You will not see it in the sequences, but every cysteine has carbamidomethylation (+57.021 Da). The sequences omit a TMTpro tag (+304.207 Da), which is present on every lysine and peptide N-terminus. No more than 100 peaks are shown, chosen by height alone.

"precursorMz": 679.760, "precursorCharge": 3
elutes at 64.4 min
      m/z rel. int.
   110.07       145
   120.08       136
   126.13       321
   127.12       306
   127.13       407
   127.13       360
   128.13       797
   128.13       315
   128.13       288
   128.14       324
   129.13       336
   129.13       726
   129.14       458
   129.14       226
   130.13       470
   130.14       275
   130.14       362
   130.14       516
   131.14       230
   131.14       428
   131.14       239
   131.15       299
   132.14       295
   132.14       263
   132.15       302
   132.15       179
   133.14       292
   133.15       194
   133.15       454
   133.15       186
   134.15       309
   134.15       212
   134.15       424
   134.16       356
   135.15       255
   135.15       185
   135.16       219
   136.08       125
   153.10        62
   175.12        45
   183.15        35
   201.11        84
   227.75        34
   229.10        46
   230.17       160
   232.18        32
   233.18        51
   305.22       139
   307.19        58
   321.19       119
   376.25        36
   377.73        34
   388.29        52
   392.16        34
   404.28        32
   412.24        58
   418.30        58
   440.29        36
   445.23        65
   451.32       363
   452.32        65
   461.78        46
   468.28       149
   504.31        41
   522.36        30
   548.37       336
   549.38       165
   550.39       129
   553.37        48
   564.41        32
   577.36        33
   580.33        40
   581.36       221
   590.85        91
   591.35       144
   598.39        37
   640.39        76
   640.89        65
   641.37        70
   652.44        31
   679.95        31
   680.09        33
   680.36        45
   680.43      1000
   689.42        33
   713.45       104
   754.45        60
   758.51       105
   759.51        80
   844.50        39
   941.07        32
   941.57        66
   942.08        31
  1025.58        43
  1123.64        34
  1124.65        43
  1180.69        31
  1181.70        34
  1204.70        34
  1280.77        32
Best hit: AGKWEVPLPK
Certainty: 99%
Modifications: only the fixed ones
Elemental formula: C78[13C]21H160N16[15N]6O22
Monoisotopic mass: 2036.2604 Da
Intensity explained: 76%
Bond coverage: 5 of 9
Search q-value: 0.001
Source protein: Ribosome biogenesis protein NSA2 homolog (NSA2, O95478)
Position in protein: 114-123
Species: Homo sapiens
Order taken from the database: G2-E5, P7-L8
Fragment assignments:
451.32 → y1
548.37 → y2
758.51 → y4
376.25 → b1
1180.69 → b5
590.85 → b5 2+
640.39 → b6 2+
305.22 → tag ion
126.13 → reporter
127.12 → reporter
127.13 → reporter
127.13 → reporter
128.13 → reporter
128.13 → reporter
128.13 → reporter
128.14 → reporter
129.13 → reporter
129.13 → reporter
129.14 → reporter
129.14 → reporter
130.13 → reporter
130.14 → reporter
130.14 → reporter
130.14 → reporter
131.14 → reporter
131.14 → reporter
131.14 → reporter
131.15 → reporter
132.14 → reporter
132.14 → reporter
132.15 → reporter
132.15 → reporter
133.14 → reporter
133.15 → reporter
133.15 → reporter
133.15 → reporter
134.15 → reporter
134.15 → reporter
134.15 → reporter
134.16 → reporter
135.15 → reporter
135.15 → reporter
135.16 → reporter
452.32 → y1 M+1
549.38 → y2 M+1
640.89 → b6 2+ M+1
759.51 → y4 M+1
1181.70 → b5 M+1

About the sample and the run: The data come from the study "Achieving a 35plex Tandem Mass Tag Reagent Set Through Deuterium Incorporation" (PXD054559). Sample from Homo sapiens. Conditions of this sample: material: cells. Peptides were generated by digestion with trypsin. Fragment ions were generated by HCD.